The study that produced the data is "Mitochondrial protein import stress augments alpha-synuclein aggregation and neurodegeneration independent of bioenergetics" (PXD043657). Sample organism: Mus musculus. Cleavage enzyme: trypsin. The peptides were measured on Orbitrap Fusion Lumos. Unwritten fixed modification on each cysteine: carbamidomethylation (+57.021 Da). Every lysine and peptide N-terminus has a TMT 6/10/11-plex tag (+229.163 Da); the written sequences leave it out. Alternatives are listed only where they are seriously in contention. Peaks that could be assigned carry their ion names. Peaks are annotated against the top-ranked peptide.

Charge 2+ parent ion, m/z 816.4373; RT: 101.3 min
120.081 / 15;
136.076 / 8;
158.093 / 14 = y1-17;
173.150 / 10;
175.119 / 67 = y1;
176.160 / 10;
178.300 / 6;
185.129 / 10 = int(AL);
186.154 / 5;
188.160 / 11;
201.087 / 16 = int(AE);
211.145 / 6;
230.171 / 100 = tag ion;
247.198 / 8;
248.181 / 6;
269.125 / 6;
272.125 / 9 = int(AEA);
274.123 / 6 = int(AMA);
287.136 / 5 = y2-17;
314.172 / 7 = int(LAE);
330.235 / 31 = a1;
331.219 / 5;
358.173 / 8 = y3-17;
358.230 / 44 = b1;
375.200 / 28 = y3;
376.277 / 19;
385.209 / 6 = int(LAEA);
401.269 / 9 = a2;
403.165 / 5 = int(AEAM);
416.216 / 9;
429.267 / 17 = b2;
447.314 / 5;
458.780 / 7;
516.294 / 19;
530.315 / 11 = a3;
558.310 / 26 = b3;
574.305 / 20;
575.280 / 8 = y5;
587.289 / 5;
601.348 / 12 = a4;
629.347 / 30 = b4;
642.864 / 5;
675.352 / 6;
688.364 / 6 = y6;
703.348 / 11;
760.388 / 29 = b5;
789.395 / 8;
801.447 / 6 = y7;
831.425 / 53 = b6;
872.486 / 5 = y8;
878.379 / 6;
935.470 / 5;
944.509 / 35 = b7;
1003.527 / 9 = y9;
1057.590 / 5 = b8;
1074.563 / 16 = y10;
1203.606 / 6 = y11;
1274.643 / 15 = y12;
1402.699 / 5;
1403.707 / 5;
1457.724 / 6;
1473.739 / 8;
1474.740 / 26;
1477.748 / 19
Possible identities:
* QAEAMALLAEAER	very high
Theoretical neutral mass: 1630.8551 Da
Precursor mass error: +3.0 ppm
Matched intensity: 69%
From protein: Alpha-soluble NSF attachment protein (Napa, Q9DB05)
Protein positions: 7-19
Precursor neutral mass: 1630.860 Da
Stretches of unproven order: A9-E10, A11-E12